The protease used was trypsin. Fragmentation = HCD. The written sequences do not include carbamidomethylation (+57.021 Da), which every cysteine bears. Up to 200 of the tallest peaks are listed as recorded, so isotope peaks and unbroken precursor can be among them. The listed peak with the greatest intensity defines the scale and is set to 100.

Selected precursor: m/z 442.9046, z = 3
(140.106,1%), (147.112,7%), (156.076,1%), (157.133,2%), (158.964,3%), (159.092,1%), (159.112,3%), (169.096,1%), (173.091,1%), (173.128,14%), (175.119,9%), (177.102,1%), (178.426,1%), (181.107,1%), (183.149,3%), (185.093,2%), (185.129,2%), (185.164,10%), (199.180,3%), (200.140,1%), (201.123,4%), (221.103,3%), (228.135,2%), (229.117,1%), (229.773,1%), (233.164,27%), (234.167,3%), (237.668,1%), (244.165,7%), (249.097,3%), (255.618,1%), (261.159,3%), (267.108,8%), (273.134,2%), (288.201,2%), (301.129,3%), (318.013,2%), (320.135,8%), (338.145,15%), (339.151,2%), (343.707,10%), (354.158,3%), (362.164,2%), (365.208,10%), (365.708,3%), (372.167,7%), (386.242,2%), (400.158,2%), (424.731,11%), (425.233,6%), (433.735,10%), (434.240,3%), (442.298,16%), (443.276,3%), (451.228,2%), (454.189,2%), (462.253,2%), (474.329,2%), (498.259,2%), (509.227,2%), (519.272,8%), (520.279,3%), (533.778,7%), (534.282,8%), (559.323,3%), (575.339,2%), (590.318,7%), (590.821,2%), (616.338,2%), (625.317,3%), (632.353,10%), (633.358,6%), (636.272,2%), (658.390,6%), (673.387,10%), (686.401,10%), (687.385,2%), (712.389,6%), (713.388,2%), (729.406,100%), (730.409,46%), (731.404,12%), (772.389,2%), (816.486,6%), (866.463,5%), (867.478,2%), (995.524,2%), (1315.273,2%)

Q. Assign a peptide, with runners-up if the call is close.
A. FLAEHPLACLR, near certain, 99%

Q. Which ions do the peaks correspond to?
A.
mz,ion
157.13,internal LA-CO
175.12,y1+
185.13,internal LA
233.16,a2+
234.17,a2+ iso1
249.10,internal EH-H2O
261.16,b2+
267.11,internal EH
288.20,y2+
320.14,internal AEH-H2O
338.15,internal AEH
339.15,internal AEH iso1
365.21,y6++
365.71,y6++ iso1
433.74,y7++
434.24,y7++ iso1
451.23,internal LAEH
498.26,y8++
519.27,y4+
520.28,y4+ iso1
533.78,y9++
534.28,y9++ iso1
590.32,y10++
590.82,y10++ iso1
632.35,y5+
633.36,y5+ iso1
712.39,y6-NH3+
713.39,y6-NH3+ iso1
729.41,y6+
730.41,y6+ iso1
866.46,y7+

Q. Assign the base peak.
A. At m/z 729.406 the ion is y6+, which denotes the last 6 residues (PLACLR), charge 1+.

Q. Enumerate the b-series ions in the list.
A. b2.

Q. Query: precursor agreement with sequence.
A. The computed m/z is 442.9044; the error is therefore +0.4 ppm.

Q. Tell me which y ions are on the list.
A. y1, y2, y4, y5, y6, y7, y8, y9 and y10.